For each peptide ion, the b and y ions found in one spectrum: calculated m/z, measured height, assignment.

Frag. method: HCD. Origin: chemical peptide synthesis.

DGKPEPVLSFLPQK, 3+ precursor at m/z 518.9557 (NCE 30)
1070.5516 = 3 b10
931.5612 = 2 y8
923.4833 = 4 b9
836.4512 = 14 b8
832.4927 = 47 y7
723.3672 = 100 b7
720.4165 = 31 y13^2+
719.4086 = 94 y6
632.3766 = 31 y5
624.2988 = 31 b6
527.2460 = 61 b5
514.8106 = 3 y9^2+
485.3082 = 28 y4
462.2453 = 4 b9^2+
418.7292 = 3 b8^2+
416.7500 = 7 y7^2+
398.2034 = 4 b4
372.2242 = 99 y3
362.1872 = 6 b7^2+
360.2080 = 4 y6^2+
316.6920 = 2 y5^2+
312.6530 = 45 b6^2+
301.1506 = 4 b3
275.1714 = 3 y2
264.1266 = 2 b5^2+
173.0557 = 1 b2
147.1128 = 7 y1

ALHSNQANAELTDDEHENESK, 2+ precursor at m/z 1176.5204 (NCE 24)
1943.8213 = 6 y17
1875.8104 = 6 b17
1701.7198 = 12 y15
1630.6827 = 18 y14
1609.7089 = 11 b15
1516.6398 = 9 y13
1480.6663 = 24 b14
1445.6027 = 19 y12
1365.6393 = 25 b13
1316.5601 = 28 y11
1250.6124 = 8 b12
1203.4761 = 31 y10
1149.5647 = 21 b11
1141.0018 = 10 y20^2+
1103.4677 = 22 b20^2+
1102.4283 = 16 y9
1084.4597 = 100 y19^2+
1059.9515 = 35 b19^2+
1036.4806 = 32 b10
1015.9303 = 24 y18^2+
995.4303 = 6 b18^2+
987.4014 = 33 y8
907.4380 = 19 b9
872.3745 = 32 y7
836.4009 = 19 b8
743.3318 = 25 y6
722.3580 = 34 b7
651.3209 = 29 b6
606.2729 = 17 y5
523.2623 = 16 b5
477.2303 = 21 y4
409.2194 = 18 b4
363.1874 = 6 y3
322.1874 = 28 b3

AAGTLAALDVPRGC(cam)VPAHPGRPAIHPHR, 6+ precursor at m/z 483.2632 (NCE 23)
827.7767 = 7 y23^3+
804.0977 = 20 y22^3+
784.4199 = 9 b9
780.4186 = 18 y21^3+
746.0638 = 1 b23^3+
742.7240 = 46 y20^3+
722.3847 = 22 b22^3+
721.8975 = 26 y13^2+
704.3817 = 9 y19^3+
673.3710 = 6 y12^2+
671.3588 = 24 y18^3+
637.8525 = 14 y11^2+
586.9742 = 2 y16^3+
569.3231 = 100 y10^2+
556.3090 = 10 b7
485.2718 = 14 b6
481.6007 = 56 y13^3+
449.2498 = 2 y12^3+
425.5708 = 14 y11^3+
414.2354 = 22 y7^2+
414.2347 = 22 b5
409.2306 = 7 y3
379.8845 = 7 y10^3+
312.1779 = 3 y2
301.1506 = 17 b4
205.1190 = 15 y3^2+
200.1030 = 14 b3
175.1190 = 10 y1
143.0815 = 63 b2

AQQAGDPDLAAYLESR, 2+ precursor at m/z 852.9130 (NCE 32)
1505.7230 = 4 y14
1377.6644 = 17 y13
1306.6273 = 24 y12
1249.6060 = 9 y11
1134.5790 = 100 y10
922.4993 = 20 y8
809.4152 = 16 y7
738.3781 = 13 y6
667.3409 = 8 y5
504.2776 = 5 y4
391.1936 = 6 y3
328.1616 = 20 b3
262.1510 = 8 y2
200.1030 = 39 b2
175.1190 = 6 y1

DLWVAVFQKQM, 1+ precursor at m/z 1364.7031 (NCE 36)
1249.6761 = 1 y10
1215.6521 = 7 b10
1136.5922 = 1 y9
1087.5935 = 1 b9
959.4985 = 1 b8
950.5128 = 2 y8
851.4444 = 6 y7
831.4399 = 8 b7
780.4073 = 6 y6
684.3715 = 35 b6
681.3389 = 17 y5
585.3031 = 100 b5
534.2704 = 10 y4
514.2660 = 74 b4
415.1976 = 95 b3
406.2119 = 37 y3
278.1169 = 10 y2
229.1183 = 6 b2
150.0583 = 1 y1